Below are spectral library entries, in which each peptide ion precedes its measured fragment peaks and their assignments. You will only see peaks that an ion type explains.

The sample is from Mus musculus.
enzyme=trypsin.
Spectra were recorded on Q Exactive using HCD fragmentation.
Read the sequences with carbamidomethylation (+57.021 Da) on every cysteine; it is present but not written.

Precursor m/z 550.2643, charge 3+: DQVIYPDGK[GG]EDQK
129.102: 37 y1-H2O,
130.086: 3 y1-NH3,
136.076: 59 Y immonium,
147.112: 17 y1,
185.164: 36 internal VI-CO,
213.086: 5 internal PD,
213.159: 32 internal VI,
216.097: 6 a2,
226.082: 14 b2-H2O,
227.066: 23 b2-NH3,
244.093: 100 b2,
249.160: 27 internal IY-CO,
257.160: 14 y2-H2O,
258.144: 18 y2-NH3,
275.171: 17 y2,
277.155: 6 internal IY,
326.136: 6 b3-NH3,
343.162: 28 b3,
376.152: 4 internal YPD,
456.246: 6 b4,
506.738: 11 y8-H2O++,
512.249: 4 internal PDGK[GG],
515.744: 97 y8++,
519.242: 6 y4,
597.273: 40 y9++,
756.316: 23 internal PDGK[GG]ED,
818.396: 25 y6,
933.425: 18 y7,
1012.467: 4 y8-H2O,
1030.479: 74 y8,
1193.549: 20 y9
Confidence: firm

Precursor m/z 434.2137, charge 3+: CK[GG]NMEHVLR
102.055: 57 E immonium,
104.054: 18 M immonium,
110.072: 92 H immonium,
133.043: 60 a1,
175.119: 64 y1,
262.669: 73 y4++,
288.203: 48 y2,
387.272: 100 y3,
392.710: 17 y6++,
428.209: 16 p-H2O+++,
428.541: 24 p-NH3+++,
449.732: 66 y7++,
524.332: 84 y4,
653.378: 58 y5,
784.412: 20 y6
Confidence: firm

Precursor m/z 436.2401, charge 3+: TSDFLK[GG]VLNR
120.080: 45 F immonium,
158.092: 3 y1-NH3,
161.091: 46 a2,
171.076: 7 b2-H2O,
175.071: 3 internal SD-CO,
175.118: 28 y1,
189.086: 25 b2,
203.065: 6 internal SD,
233.164: 10 internal FL-CO,
235.107: 20 internal DF-CO,
261.158: 5 internal FL,
263.102: 16 internal DF,
272.134: 14 y2-NH3,
286.102: 14 b3-H2O,
289.161: 42 y2,
304.112: 25 b3,
314.217: 7 internal K[GG]V-CO,
342.212: 6 internal K[GG]V,
350.133: 18 internal SDF,
356.228: 4 internal LK[GG],
372.227: 15 y5++,
376.186: 3 internal DFL,
385.218: 5 y3-NH3,
402.244: 92 y3,
423.185: 11 a4,
428.770: 11 y6++,
433.166: 4 b4-H2O,
451.180: 11 b4,
455.296: 3 internal LK[GG]V,
484.288: 4 y4-NH3,
501.312: 100 y4,
546.249: 4 b5-H2O,
564.265: 8 b5,
743.449: 36 y5,
806.394: 4 b6,
856.534: 15 y6
Confidence: firm

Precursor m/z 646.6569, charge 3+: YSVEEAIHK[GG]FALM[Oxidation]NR
136.076: 100 Y immonium,
201.123: 4 internal VE-CO,
223.108: 31 a2,
229.119: 5 internal VE,
233.093: 15 b2-H2O,
251.103: 21 b2,
251.149: 4 internal IH,
332.162: 6 b3-H2O,
541.798: 4 y8-CH4SO++,
542.301: 5 y8-CH4SO++ isotope,
549.281: 6 y4,
573.793: 28 y8++,
620.319: 7 y5,
630.336: 12 y9++,
665.856: 18 y10++,
698.378: 6 y11-CH4SO++,
703.393: 5 y6-CH4SO,
730.380: 17 y11++,
762.899: 16 y12-CH4SO++,
767.387: 17 y6,
785.894: 6 y12-H2O++,
786.394: 7 y12-H2O++ isotope,
794.897: 30 y12++,
812.434: 19 y13-CH4SO++,
844.428: 34 y13++,
855.944: 6 y14-CH4SO++,
856.452: 7 y14-CH4SO++ isotope,
887.948: 37 y14++,
1009.526: 13 y7,
1082.588: 7 y8-CH4SO,
1146.584: 8 y8
Confidence: firm

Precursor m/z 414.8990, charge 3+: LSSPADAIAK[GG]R
86.097: 100 L/I immonium,
88.040: 3 D immonium,
141.102: 8 internal PA-CO,
157.097: 5 internal SP-CO,
169.097: 8 internal PA,
173.128: 11 a2,
175.119: 14 y1,
183.113: 7 b2-H2O,
185.092: 4 internal SP,
201.123: 10 b2,
238.118: 2 internal SPA-H2O,
256.128: 3 internal SPA,
270.144: 4 b3-H2O,
284.124: 15 internal PAD,
301.192: 1 y4++,
355.161: 7 internal PADA,
371.155: 6 internal SPAD,
417.257: 8 y2,
468.244: 4 internal PADAI,
469.264: 3 y8-H2O++,
471.265: 3 y3-NH3,
478.269: 20 y8++,
488.294: 54 y3,
521.784: 4 y9++,
571.272: 3 b6,
601.378: 17 y4,
642.309: 1 b7,
672.413: 9 y5,
787.442: 15 y6,
858.476: 8 y7
Confidence: firm

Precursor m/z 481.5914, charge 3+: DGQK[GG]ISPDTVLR
101.071: 13 Q immonium,
173.055: 18 b2,
175.119: 65 y1,
288.202: 32 y2,
300.118: 6 internal SPD,
301.114: 17 b3,
341.698: 16 y6-H2O++,
350.702: 54 y6++,
387.270: 14 y3,
394.218: 13 y7++,
443.259: 7 internal K[GG]IS,
488.319: 75 y4,
543.252: 16 b4,
603.344: 54 y5,
656.332: 13 b5,
682.384: 5 y6-H2O,
700.395: 100 y6,
743.370: 5 b6,
787.430: 42 y7
Confidence: firm